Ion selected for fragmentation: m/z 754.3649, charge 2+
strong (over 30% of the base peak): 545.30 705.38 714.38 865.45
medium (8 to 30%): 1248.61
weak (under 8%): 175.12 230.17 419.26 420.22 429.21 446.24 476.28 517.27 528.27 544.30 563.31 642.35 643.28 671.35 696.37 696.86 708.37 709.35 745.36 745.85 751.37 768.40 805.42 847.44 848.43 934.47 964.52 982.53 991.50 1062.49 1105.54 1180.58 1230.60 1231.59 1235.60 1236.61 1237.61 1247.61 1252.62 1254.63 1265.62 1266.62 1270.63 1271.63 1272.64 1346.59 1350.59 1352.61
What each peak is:
- y1, 175.12
- b1, 419.26
- int. PPPGA, 420.22
- y4-NH3, 429.21
- y4, 446.24
- b2, 476.28
- y5, 517.27
- b3-H3PO4, 545.30
- b4-H3PO4, 642.35
- b3, 643.28
- y7, 671.35
- precursor-H3PO4²⁺, 705.38
- precursor-H2O²⁺, 745.36
- precursor-NH3²⁺, 745.85
- y8-NH3, 751.37
- y8, 768.40
- y9-H2O, 847.44
- y9-NH3, 848.43
- y9, 865.45
- y10-H3PO4, 934.47
- b8-H3PO4, 964.52
- y11-H3PO4, 991.50
- b8, 1062.49
First choice: (+304.21)-NGS(+79.97)PPPGAPSSR
ID confidence: secure
Elemental formula: C54[13C]7H100N17[15N]2O23P
Calculated monoisotopic mass: 1506.7153 Da
Mass error: -0.0 ppm
Intensity explained: 69%
Bonds covered: 8 of 11
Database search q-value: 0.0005
Protein: TSC22 domain family protein 4 (TSC22D4, Q9Y3Q8)
Residues: 60-71
Protein's organism: Homo sapiens
Stretches of unproven order: P6-G7, P9-S11

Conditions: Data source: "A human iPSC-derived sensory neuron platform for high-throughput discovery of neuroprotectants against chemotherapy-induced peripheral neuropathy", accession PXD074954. Organism: Homo sapiens. Protease for the digest: trypsin. Measured on Orbitrap Ascend (HCD).